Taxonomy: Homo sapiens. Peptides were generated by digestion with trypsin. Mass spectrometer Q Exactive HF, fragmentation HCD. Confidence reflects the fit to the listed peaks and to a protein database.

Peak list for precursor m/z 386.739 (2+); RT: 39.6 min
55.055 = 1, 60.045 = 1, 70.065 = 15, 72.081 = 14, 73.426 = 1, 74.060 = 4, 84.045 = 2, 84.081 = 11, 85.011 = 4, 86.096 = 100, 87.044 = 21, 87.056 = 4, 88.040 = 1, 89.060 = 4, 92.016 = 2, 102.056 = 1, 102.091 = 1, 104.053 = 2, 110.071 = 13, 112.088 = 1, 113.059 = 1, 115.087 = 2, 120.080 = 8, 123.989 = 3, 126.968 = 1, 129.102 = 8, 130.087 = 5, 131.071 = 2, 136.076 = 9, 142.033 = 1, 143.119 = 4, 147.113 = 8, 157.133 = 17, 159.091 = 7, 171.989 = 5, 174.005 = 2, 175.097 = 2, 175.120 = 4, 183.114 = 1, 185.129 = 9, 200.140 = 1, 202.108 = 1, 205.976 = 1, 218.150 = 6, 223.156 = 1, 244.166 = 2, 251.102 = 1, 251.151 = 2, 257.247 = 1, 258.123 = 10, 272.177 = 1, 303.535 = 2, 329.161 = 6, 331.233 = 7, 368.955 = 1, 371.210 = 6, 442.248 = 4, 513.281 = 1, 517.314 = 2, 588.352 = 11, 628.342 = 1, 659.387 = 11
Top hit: LAAWLAK [very strong]
Modifications: none
Molecular formula: C38H61N9O8
Calculated mass: 771.4643 Da
Explained intensity: 59%
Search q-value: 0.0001
Protein match: Cathepsin F (CTSF, Q9UBX1)
Position in protein: 390-396
Species: Homo sapiens
Residues the ladder does not order: none
Fragment annotation:
55.055 = 1 "unknown", 60.045 = 1 "unknown", 70.065 = 15 "unknown", 72.081 = 14 "unknown", 73.426 = 1 "unknown", 74.060 = 4 "unknown", 84.045 = 2 "unknown", 84.081 = 11 "imm K-17", 85.011 = 4 "unknown", 86.096 = 100 "imm L/I", 87.044 = 21 "unknown", 87.056 = 4 "unknown", 88.040 = 1 "unknown", 89.060 = 4 "unknown", 92.016 = 2 "unknown", 102.056 = 1 "unknown", 102.091 = 1 "unknown", 104.053 = 2 "unknown", 110.071 = 13 "unknown", 112.088 = 1 "unknown", 113.059 = 1 "unknown", 115.087 = 2 "unknown", 120.080 = 8 "unknown", 123.989 = 3 "unknown", 126.968 = 1 "unknown", 129.102 = 8 "y1-18", 130.087 = 5 "y1-17", 131.071 = 2 "unknown", 136.076 = 9 "unknown", 142.033 = 1 "unknown", 143.119 = 4 "unknown", 147.113 = 8 "y1", 157.133 = 17 "a2", 159.091 = 7 "imm W", 171.989 = 5 "unknown", 174.005 = 2 "unknown", 175.097 = 2 "unknown", 175.120 = 4 "unknown", 183.114 = 1 "unknown", 185.129 = 9 "b2", 200.140 = 1 "y2-18", 202.108 = 1 "unknown", 205.976 = 1 "unknown", 218.150 = 6 "y2", 223.156 = 1 "unknown", 244.166 = 2 "unknown", 251.102 = 1 "unknown", 251.151 = 2 "unknown", 257.247 = 1 "unknown", 258.123 = 10 "int(AW)", 272.177 = 1 "unknown", 303.535 = 2 "unknown", 329.161 = 6 "int(AAW)", 331.233 = 7 "y3", 368.955 = 1 "unknown", 371.210 = 6 "int(AWL)", 442.248 = 4 "b4", 513.281 = 1 "unknown", 517.314 = 2 "y4", 588.352 = 11 "y5", 628.342 = 1 "unknown", 659.387 = 11 "y6"